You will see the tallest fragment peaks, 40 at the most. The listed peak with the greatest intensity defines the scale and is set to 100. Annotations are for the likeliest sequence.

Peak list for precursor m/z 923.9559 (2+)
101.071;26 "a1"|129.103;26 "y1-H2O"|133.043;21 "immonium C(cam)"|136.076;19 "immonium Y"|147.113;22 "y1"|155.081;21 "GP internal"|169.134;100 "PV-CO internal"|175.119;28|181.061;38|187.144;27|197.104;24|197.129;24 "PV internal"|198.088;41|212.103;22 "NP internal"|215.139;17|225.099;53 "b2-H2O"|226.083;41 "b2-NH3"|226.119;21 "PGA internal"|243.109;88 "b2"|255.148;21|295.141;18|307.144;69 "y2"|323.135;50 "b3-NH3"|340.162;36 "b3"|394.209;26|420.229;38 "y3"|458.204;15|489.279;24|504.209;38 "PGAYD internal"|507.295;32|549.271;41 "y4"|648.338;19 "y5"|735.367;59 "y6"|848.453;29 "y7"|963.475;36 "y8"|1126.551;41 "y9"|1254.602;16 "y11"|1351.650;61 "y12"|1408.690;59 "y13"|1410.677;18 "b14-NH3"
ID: QNPVGPGAYDISVELC[Carbamidomethyl]K
Reliability: 0.99
Molecular formula: C80H127N21O27S
Precursor mass error: +2.2 ppm
Cleavages seen: 14 of 16
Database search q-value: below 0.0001
Neutral mass: 1845.897 Da

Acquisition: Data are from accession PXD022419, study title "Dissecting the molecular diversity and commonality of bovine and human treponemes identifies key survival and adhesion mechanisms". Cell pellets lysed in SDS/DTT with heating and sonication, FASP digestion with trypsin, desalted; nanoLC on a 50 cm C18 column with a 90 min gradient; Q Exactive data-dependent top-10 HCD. Conditions of this sample: material: cell pellet. The proteins underwent trypsin digestion. Recorded on Q Exactive.